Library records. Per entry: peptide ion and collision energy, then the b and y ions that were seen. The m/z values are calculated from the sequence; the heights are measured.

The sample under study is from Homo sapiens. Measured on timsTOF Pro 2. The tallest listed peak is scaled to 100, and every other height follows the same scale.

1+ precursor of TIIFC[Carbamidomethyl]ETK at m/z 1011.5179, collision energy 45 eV
377.203, 49 = y3
537.234, 67 = y4
684.302, 30 = y5
764.365, 100 = b6
797.386, 69 = y6
865.412, 89 = b7

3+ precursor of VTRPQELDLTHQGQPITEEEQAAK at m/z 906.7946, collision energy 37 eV
289.187, 25 = y3
417.246, 40 = y4
546.288, 27 = y5
577.314, 44 = b10++
645.844, 91 = b11++
675.331, 17 = y6
709.873, 70 = b12++
711.378, 47 = b6
783.381, 100 = y14++
802.413, 94 = b14++
804.373, 21 = y7
850.939, 36 = b15++
890.447, 36 = y16++
905.421, 21 = y8
907.481, 87 = b16++
939.489, 28 = b8
1052.573, 35 = b9
1087.048, 38 = b19++
1115.558, 58 = y10
1151.569, 22 = b20++
1153.621, 8 = b10
1251.117, 45 = b22++
1290.680, 39 = b11
1300.638, 17 = y12

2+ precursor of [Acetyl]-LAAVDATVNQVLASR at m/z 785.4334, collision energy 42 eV
333.188, 57 = y3
446.272, 63 = y4
545.341, 32 = y5
673.399, 36 = y6
787.442, 97 = y7
886.510, 85 = y8
897.468, 57 = b9
987.558, 62 = y9
1058.595, 12 = y10
1173.622, 100 = y11
1272.691, 20 = y12

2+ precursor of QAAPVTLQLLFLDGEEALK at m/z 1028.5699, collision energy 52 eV
200.103, 72 = b2
271.140, 87 = b3
331.234, 13 = y3
368.193, 55 = b4
460.277, 35 = y4
467.261, 100 = b5
568.309, 44 = b6
646.341, 93 = y6
681.393, 68 = b7
761.368, 87 = y7
809.452, 17 = b8
874.452, 77 = y8
922.536, 31 = b9
1021.520, 68 = y9
1134.604, 49 = y10
1247.688, 47 = y11
1375.747, 36 = y12

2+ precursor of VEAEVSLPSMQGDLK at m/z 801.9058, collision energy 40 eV
229.118, 72 = b2
429.198, 45 = b4
432.245, 64 = y4
528.266, 20 = b5
615.298, 89 = b6
728.383, 14 = b7
778.376, 62 = y7
825.435, 45 = b8
875.429, 100 = y8
988.513, 29 = y9
1075.545, 38 = y10
1303.656, 31 = y12
1343.615, 22 = b13
1374.693, 46 = y13

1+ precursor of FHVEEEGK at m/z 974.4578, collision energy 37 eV
285.135, 58 = b2
591.262, 65 = y5
642.288, 23 = b5
690.330, 73 = y6
771.331, 100 = b6
827.389, 85 = y7

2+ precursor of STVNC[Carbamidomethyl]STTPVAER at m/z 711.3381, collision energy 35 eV
288.155, 48 = b3
375.199, 98 = y3
402.198, 64 = b4
474.267, 27 = y4
562.229, 57 = b5
571.320, 74 = y5
672.367, 50 = y6
773.415, 72 = y7
860.447, 69 = y8
948.409, 32 = b9
1020.478, 100 = y9
1134.521, 53 = y10
1233.589, 22 = y11